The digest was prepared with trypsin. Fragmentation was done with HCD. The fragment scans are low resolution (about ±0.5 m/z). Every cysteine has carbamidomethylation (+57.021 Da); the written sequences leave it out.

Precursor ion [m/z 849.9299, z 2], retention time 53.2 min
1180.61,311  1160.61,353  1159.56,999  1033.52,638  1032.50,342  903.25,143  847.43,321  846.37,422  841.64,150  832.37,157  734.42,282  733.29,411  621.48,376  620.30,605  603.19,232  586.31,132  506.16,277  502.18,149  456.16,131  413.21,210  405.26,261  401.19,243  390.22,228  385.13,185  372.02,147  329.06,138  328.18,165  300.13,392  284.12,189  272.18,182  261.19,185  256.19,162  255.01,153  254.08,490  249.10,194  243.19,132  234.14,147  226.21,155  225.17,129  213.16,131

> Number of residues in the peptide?
Peptide length = 15 residues.

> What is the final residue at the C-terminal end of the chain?
K (lysine).

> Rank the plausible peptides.
GTIM[+15.9949]TFWLINTGNSK, probability 99%

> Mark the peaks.
mz,ion
234.14,y2+
254.08,b3-H2O+
272.18,b3+
401.19,b4-H2O+
405.26,y4+
502.18,b5-H2O+
506.16,y5+
603.19,y6-NH3+
620.30,y6+
733.29,y7+
846.37,y8+
1032.50,y9+

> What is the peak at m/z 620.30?
The signal at m/z 620.30 corresponds to y6+, namely the last 6 residues (NTGNSK), charge 1+.

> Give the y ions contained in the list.
y2, y4, y5, y6, y7, y8 and y9.

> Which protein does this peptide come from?
Uncharacterized protein YybN (yybN, P37490), residues 76 to 90.

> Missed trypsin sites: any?
No, none.